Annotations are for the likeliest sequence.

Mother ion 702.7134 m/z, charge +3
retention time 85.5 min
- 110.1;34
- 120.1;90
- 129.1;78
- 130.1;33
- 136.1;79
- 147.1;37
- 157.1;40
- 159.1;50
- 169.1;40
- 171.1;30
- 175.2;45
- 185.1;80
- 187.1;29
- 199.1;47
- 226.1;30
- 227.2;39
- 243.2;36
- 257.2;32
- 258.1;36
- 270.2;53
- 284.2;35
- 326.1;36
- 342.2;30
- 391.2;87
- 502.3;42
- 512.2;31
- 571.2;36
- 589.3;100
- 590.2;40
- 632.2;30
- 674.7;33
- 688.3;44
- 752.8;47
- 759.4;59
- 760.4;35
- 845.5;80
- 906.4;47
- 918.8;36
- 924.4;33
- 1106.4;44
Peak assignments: y_1 +R 175.2, y_7 906.4, y_9 +TV 1106.4, y_11^2 +GK[+57.0215] 674.7, y_13^2 +GV 752.8, y_16^2 +GGA 845.5, y_17^2 +F 918.8, b_2 +VG 157.1, b_3 +L 270.2, a_2 129.1, imm F 120.1
Possible sequences:
1. VGLFGGAGVGK[+57.0215]TVNMMELIR (confidence 0.40)
2. something unlisted (confidence 0.60)

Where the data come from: The origin of the sample is Salmonella phage SPN3US. Conditions of this sample: material: cells; medium: M9CA medium with glucose. Proteolysis was carried out with trypsin. For these measurements the instrument was Orbitrap Fusion Lumos. The fragment scans are low resolution (about ±0.5 m/z).